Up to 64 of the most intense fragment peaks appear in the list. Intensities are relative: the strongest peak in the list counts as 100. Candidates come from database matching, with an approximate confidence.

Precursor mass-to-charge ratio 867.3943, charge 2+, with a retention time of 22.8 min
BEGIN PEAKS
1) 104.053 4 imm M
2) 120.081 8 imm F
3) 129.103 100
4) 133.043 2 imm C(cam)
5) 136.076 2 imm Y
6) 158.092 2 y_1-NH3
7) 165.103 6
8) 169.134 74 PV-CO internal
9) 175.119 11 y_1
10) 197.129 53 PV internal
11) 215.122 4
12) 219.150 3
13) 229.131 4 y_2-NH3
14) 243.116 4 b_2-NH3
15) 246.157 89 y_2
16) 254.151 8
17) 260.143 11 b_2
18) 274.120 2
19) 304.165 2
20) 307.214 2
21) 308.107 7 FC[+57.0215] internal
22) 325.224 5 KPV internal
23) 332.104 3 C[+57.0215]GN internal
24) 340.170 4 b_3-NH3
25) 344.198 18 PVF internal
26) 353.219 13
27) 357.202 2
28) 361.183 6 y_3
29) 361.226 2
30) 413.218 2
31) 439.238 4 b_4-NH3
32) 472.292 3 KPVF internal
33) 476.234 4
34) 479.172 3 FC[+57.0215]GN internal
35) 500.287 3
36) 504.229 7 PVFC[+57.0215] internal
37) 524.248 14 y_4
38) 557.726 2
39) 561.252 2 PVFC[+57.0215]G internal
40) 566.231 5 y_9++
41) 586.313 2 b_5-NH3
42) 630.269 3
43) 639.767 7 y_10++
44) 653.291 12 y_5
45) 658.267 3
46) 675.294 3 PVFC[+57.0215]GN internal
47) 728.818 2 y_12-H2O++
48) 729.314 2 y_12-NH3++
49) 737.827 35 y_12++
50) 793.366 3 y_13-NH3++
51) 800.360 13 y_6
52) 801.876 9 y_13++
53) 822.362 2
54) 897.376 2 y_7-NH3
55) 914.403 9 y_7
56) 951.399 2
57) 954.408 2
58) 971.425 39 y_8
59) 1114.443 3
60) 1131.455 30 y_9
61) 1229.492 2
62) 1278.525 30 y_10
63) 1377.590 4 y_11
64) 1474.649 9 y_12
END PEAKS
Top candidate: MKPVFC[+57.0215]GNFEYDAR (99%)
Modified residues: carbamidomethylation on C6
Calculated monoisotopic mass: 1732.7701 Da
Error: +2.2 ppm
Intensity explained: 76%
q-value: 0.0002
Observed mass: 1732.774 Da
Order not shown by the fragments: none

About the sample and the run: Sample from Arabidopsis thaliana. Recorded for this sample: strain: T87 cell line; material: cultured cells; genotype: stably expressing 3xFLAG-10xHis-NRPE1 and GFP; extract: anti-FLAG affinity purified Pol V complex; medium: JPL3 medium. Protease: trypsin. MS instrument: Q Exactive | fragmentation: HCD.